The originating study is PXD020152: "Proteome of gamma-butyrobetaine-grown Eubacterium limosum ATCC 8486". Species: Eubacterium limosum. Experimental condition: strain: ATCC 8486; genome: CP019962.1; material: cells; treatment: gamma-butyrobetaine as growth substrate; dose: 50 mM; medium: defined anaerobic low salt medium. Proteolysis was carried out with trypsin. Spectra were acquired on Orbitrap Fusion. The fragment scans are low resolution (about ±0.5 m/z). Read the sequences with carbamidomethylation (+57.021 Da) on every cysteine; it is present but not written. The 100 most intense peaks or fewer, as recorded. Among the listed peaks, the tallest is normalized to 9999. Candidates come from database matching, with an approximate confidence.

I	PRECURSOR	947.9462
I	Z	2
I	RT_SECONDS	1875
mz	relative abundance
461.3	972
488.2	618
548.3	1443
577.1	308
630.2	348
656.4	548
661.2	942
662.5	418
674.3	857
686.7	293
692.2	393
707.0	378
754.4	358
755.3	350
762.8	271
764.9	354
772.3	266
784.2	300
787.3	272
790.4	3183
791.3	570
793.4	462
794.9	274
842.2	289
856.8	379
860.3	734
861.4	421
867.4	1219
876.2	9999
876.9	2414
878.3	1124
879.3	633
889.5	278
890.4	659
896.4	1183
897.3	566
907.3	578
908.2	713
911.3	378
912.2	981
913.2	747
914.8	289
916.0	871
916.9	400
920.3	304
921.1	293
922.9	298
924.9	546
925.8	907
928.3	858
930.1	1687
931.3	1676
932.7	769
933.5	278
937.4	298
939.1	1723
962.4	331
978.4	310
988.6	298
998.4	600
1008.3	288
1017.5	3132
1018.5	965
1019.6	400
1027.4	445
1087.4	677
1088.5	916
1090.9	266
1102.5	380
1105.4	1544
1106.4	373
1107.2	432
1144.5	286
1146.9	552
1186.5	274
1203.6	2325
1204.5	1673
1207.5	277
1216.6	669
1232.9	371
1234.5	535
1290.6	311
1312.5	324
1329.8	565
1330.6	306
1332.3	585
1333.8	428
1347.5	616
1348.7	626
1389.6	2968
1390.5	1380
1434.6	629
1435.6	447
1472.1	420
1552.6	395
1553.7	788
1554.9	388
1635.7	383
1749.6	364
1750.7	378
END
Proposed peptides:
* GSPTYGEWAGVELSAENK, 99%
Calculated mass: 1893.8745 Da; Bonds covered: 10 of 17; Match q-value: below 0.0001; Observed mass: 1893.878 Da; Order not shown by the fragments: G1-S2, P3-T4, G6-E7, A9-G10, A15-K18
Interpreted peaks: 461.3 [y4]; 488.2 [b5-H2O]; 548.3 [y5]; 661.2 [y6]; 674.3 [b7-H2O]; 692.2 [b7]; 772.3 [y7-H2O]; 790.4 [y7]; 791.3 [y7 isotope]; 860.3 [b8-H2O]; 861.4 [b8-H2O isotope]; 876.2 [y16 2+]; 878.3 [b8]; 879.3 [b8 isotope]; 889.5 [y8]; 931.3 [b9-H2O]; 939.1 [prec-H2O 2+]; 1017.5 [y10]; 1018.5 [y10 isotope]; 1087.4 [b11-H2O]; 1105.4 [b11]; 1106.4 [b11 isotope]; 1203.6 [y11]; 1204.5 [y11 isotope]; 1216.6 [b12-H2O]; 1234.5 [b12]; 1347.5 [b13]; 1348.7 [b13 isotope]; 1389.6 [y13]; 1390.5 [y13 isotope]; 1434.6 [b14]; 1435.6 [b14 isotope]; 1552.6 [y14]; 1635.7 [y15-H2O]